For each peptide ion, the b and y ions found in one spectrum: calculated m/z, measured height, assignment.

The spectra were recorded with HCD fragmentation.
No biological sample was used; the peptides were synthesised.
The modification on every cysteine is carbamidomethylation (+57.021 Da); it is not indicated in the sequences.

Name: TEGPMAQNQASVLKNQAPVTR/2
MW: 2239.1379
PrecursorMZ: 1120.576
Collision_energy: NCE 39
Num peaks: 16
175.119 43 y1
276.167 17 y2
288.119 20 b3
472.288 100 y4
543.325 47 y5
671.383 30 y6
785.426 57 y7
913.521 71 y8
1026.605 76 y9
1125.674 28 y10
1212.706 70 y11
1283.743 65 y12
1411.802 17 y13
1525.844 57 y14
1653.903 30 y15
1724.940 12 y16

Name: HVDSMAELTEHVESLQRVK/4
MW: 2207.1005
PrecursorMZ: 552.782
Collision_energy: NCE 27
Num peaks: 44
147.113 4 y1
237.135 10 b2
285.621 2 b5++
321.139 8 b6++
352.162 3 b3
365.732 4 y6++
365.880 2 y9+++
385.661 6 b7++
402.282 2 y3
430.253 1 y7++
439.194 24 b4
442.203 3 b8++
442.577 7 y11+++
479.788 2 y8++
480.272 16 y12+++
492.726 3 b9++
523.286 4 y13+++
530.341 7 y4
546.965 15 y14+++
570.234 34 b5
612.838 23 y10++
625.777 2 b11++
641.271 36 b6
643.425 2 y5
654.983 3 b17+++
657.998 3 y17+++
663.362 100 y11++
675.311 2 b12++
688.006 3 b18+++
691.021 1 y18+++
719.904 77 y12++
730.457 5 y6
739.833 2 b13++
770.314 43 b7
783.349 4 b14++
784.426 55 y13++
819.944 40 y14++
859.500 7 y7
883.398 4 b8
885.464 2 y15++
928.980 3 y16++
958.568 3 y8
986.494 1 y17++
1095.627 2 y9

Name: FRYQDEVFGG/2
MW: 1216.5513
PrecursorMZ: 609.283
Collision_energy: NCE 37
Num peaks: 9
133.061 15 y2
280.129 13 y3
304.177 6 b2
467.240 3 b3
595.299 6 b4
710.326 54 b5
839.368 100 b6
938.437 27 b7
1085.505 3 b8

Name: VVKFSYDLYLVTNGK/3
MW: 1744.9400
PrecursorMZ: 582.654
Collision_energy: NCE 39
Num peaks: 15
147.113 31 y1
199.144 13 b2
204.134 46 y2
318.177 51 y3
327.239 4 b3
419.225 100 y4
474.307 12 b4
518.293 89 y5
561.340 7 b5
631.377 66 y6
794.441 22 y7
839.430 27 b7
907.525 4 y8
952.514 12 b8
1115.577 4 b9

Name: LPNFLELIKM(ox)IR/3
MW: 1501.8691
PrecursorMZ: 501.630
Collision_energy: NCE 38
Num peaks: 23
175.119 27 y1
211.144 14 b2
282.170 11 y4++
288.203 17 y2
325.187 4 b3
338.712 12 y5++
395.254 22 y6++
435.238 42 y3
459.776 30 y7++
472.255 21 b4
516.318 36 y8++
563.333 100 y4
589.852 47 y9++
646.873 62 y10++
676.417 63 y5
695.400 21 y11++
714.382 24 b6
789.502 53 y6
827.466 3 b7
918.544 66 y7
1031.628 34 y8
1178.697 8 y9
1292.740 3 y10

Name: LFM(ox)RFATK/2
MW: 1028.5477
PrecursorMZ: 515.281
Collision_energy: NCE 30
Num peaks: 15
147.113 100 y1
248.160 60 y2
261.160 33 b2
319.198 7 y3
385.205 7 y6++
391.705 6 b6++
458.739 72 y7++
466.266 7 y4
564.296 12 b4
622.367 17 y5
711.365 5 b5
769.403 61 y6
782.402 54 b6
883.449 59 b7
916.471 29 y7

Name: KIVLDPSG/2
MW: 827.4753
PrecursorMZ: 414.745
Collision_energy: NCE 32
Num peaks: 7
163.071 11 y2
242.186 9 b2
260.124 31 y3
341.255 15 b3
375.151 3 y4
454.339 15 b4
569.366 100 b5

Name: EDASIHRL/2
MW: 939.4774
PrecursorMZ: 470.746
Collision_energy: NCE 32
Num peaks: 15
245.077 24 b2
269.677 9 y4++
288.203 26 y2
313.193 17 y5++
316.114 5 b3
348.711 17 y6++
403.146 3 b4
405.199 16 b7++
406.225 7 y7++
425.262 100 y3
538.346 43 y4
625.378 62 y5
696.415 43 y6
809.390 1 b7
811.442 14 y7

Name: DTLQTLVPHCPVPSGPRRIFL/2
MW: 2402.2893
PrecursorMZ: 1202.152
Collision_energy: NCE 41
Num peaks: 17
217.082 65 b2
330.166 35 b3
458.225 46 b4
548.355 24 y4
559.272 76 b5
672.356 16 b6
768.417 10 y13++
771.425 6 b7
801.509 16 y6
816.943 100 y14++
858.531 10 y7
866.477 23 y15++
973.543 9 y17++
1042.616 33 y9
1144.638 38 y20++
1238.737 32 y11
1398.767 7 y12

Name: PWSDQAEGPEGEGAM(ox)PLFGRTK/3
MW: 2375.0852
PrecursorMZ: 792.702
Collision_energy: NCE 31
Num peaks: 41
147.113 3 y1
248.160 2 y2
284.139 38 b2
371.171 10 b3
404.262 2 y3
409.748 26 y7++
461.283 23 y4
483.266 9 y8++
486.198 17 b4
518.784 2 y9++
547.295 7 y10++
608.352 29 y5
611.816 2 y11++
614.257 12 b5
640.327 6 y12++
685.294 13 b6
721.436 7 y6
753.375 7 y14++
781.885 20 y15++
814.337 21 b7
818.488 100 y7
846.406 9 y16++
871.358 10 b8
881.925 9 y17++
945.954 5 y18++
965.524 11 y8
1003.468 5 y19++
1036.561 2 y9
1046.984 26 y20++
1093.582 10 y10
1097.453 7 b10
1140.024 8 y21++
1154.475 2 b11
1222.625 2 y11
1279.646 4 y12
1283.517 2 b12
1340.539 3 b13
1411.576 3 b14
1505.742 2 y14
1558.611 1 b15
1562.763 2 y15